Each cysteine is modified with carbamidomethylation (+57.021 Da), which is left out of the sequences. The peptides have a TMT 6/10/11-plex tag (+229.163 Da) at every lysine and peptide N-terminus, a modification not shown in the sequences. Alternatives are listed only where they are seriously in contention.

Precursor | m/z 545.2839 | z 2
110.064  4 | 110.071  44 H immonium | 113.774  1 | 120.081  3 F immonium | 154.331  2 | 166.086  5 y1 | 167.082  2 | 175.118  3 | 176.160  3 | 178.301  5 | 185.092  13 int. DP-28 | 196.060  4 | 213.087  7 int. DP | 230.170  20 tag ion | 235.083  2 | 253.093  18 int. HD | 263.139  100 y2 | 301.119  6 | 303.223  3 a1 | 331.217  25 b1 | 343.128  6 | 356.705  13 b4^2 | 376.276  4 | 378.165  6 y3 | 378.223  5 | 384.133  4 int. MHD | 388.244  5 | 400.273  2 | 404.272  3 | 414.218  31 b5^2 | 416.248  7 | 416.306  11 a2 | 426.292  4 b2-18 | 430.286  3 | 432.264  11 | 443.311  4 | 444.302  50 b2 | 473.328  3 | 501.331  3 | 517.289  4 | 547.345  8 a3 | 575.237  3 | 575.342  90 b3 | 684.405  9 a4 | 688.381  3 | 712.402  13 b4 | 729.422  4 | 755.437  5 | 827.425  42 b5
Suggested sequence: TIMHDPF (98%)
Mods: only the fixed ones
Chemical formula: C47[13C]4H77N10[15N]O13S
Calculated monoisotopic mass: 1088.5528 Da
Mass error: +0.4 ppm
Explained intensity: 83%
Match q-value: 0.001
Source protein: Phosphoenolpyruvate carboxykinase [GTP], mitochondrial (Pck2, Q8BH04)
Species: Mus musculus
Order not fixed by the main ion series: none

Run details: The study's record names Homo sapiens and Mus musculus. Sample conditions: method: TMT isobaric labelling, high pH reversed-phase fractionation, nanoLC-MS/MS DDA; fraction: fraction 10. Proteolysis was carried out with trypsin. Fragmentation method: HCD.